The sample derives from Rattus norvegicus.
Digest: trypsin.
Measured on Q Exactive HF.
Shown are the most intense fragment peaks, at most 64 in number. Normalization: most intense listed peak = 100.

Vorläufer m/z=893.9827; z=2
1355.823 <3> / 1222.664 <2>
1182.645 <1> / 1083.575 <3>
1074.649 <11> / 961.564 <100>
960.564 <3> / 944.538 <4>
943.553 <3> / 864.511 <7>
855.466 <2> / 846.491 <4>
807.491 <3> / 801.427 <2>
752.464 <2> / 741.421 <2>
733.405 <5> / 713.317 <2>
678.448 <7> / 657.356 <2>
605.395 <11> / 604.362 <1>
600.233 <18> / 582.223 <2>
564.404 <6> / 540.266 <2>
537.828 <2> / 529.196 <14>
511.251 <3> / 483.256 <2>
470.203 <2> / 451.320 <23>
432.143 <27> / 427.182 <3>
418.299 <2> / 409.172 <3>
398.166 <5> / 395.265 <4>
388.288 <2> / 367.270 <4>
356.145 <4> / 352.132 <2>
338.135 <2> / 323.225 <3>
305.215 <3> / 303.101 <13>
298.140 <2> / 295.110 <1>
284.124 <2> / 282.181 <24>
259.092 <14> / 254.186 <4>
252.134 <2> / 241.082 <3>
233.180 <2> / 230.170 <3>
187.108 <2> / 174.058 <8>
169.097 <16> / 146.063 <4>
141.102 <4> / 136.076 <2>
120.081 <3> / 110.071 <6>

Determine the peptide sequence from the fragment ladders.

With m/z 893.9827 and charge 2+, the precursor has a neutral mass of 1785.951 Da.

We read the y series from the C-terminus, starting from water plus a proton (19.018):
y1 451.320: +432.302 = K(+304.21)
y2 564.404: +113.084 = L/I
y3 678.448: +114.044 = N
y4 807.491: +129.043 = E
y5 864.511: +57.020 = G
y6 961.564: +97.053 = P
y7 1074.649: +113.085 = L/I
y? 1355.823: +281.174 = unidentified residues
Spacing between the final y ion and MH+: 431.14 = unidentified residues

Here is the b series, read from the N-terminus and starting from a proton (1.007):
b1 174.058: +173.051 = M with the terminal +42.01
b2 303.101: +129.043 = E
b3 432.143: +129.042 = E
b4 529.196: +97.053 = P
b5 600.233: +71.037 = A
b6 713.317: +113.084 = L/I

The matched sequence, (+42.01)-MEEPALLPGENIK(+304.21), has a theoretical mass of 1785.951 Da. Telling L from I takes more than these masses.

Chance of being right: 99%
Interpreted peaks:
451.320  y1
564.404  y2
678.448  y3
807.491  y4
864.511  y5
961.564  y6
1074.649  y7
537.828  y7++
1355.823  y10
174.058  b1
303.101  b2
432.143  b3
529.196  b4
600.233  b5
713.317  b6
943.553  y6-H2O
944.538  y6-NH3
582.223  b5-H2O
146.063  a1
141.102  internal PA-CO
169.097  internal PA
241.082  internal EE-H2O
259.092  internal EE
282.181  internal PAL
284.124  internal PGE
298.140  internal EPA
338.135  internal EEP-H2O
356.145  internal EEP
395.265  internal PALL
398.166  internal PGEN
427.182  internal EEPA
511.251  internal PGENI
305.215  whole tag